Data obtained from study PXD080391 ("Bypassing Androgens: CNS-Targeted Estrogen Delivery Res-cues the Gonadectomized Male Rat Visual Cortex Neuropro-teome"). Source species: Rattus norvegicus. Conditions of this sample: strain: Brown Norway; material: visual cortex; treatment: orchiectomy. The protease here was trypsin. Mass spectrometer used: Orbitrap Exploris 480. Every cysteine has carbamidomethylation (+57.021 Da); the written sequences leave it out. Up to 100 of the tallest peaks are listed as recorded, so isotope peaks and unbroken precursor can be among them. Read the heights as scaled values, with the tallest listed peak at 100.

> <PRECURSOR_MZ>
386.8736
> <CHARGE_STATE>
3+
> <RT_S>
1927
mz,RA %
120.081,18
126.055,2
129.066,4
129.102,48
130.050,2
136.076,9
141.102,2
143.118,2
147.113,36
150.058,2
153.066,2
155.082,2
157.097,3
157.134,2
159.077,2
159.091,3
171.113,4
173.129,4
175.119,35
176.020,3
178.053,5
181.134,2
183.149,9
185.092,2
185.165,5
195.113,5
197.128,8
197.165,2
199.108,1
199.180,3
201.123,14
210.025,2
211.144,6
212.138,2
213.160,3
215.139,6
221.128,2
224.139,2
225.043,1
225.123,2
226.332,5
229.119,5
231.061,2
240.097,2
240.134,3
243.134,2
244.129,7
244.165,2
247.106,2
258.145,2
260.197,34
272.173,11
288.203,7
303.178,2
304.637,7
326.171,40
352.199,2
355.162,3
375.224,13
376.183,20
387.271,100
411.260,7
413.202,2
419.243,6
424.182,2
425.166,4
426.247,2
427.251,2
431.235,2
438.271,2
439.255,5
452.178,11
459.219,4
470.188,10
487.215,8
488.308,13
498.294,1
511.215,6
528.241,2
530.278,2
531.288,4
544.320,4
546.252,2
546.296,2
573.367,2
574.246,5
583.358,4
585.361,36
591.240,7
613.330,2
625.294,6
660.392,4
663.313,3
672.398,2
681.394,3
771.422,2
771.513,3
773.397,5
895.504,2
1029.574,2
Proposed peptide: KDDQSPLDIK
ID confidence: 90%
Modified residues: none | Formula: C49H83N13O19 | Calculated monoisotopic mass: 1157.5928 Da | Mass error: +5.3 ppm | Intensity explained: 36% | Bonds covered: 7 of 9 | Protein match: Microtubule-associated protein 2 (Map2, P15146) | Species: Rattus norvegicus | Measured neutral mass: 1157.599 Da
Peak assignments:
mz,ion
129.10,y1-H2O
147.11,y1
244.13,b2
260.20,y2
326.17,PLD internal
375.22,y3
413.20,SPLD internal
439.26,PLDI internal
459.22,a4
470.19,b4-NH3
487.22,b4
488.31,y4
546.25,a5
574.25,b5
585.36,y5
672.40,y6